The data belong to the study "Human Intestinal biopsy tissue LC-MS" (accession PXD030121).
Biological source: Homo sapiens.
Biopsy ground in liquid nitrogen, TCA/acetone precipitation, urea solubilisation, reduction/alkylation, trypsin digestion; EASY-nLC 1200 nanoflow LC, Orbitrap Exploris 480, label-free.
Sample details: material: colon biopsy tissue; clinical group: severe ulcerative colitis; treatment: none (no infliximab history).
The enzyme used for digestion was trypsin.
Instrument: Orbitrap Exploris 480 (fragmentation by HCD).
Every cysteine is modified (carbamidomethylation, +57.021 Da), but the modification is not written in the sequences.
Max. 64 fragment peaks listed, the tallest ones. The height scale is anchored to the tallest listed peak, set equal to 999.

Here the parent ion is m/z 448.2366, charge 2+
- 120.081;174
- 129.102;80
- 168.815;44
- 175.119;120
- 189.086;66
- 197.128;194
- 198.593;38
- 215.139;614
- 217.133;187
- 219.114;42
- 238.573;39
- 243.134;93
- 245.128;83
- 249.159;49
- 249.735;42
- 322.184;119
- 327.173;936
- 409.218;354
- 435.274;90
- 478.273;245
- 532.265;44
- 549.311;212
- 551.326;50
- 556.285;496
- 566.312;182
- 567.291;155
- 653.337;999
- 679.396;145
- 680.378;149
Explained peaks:
m/z 120.081: F immonium
m/z 175.119: y1+
m/z 215.139: a2+
m/z 217.133: int PF-CO
m/z 243.134: b2+
m/z 245.128: int PF
m/z 322.184: y2+
m/z 327.173: y5++
m/z 409.218: y3+
m/z 556.285: y4+
m/z 653.337: y5+
Leading candidate: ELPFSFR
Match confidence: 0.99
Other possibilities: -
Modified residues: none
Elemental formula: C43H62N10O11
Precursor mass error: -1.5 ppm
Share of listed intensity explained: 69%
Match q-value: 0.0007
From protein: Gasdermin-B (GSDMB, Q8TAX9)
Location: 141-147
Observed mass: 894.459 Da
Residues the ladder does not order: E1-L2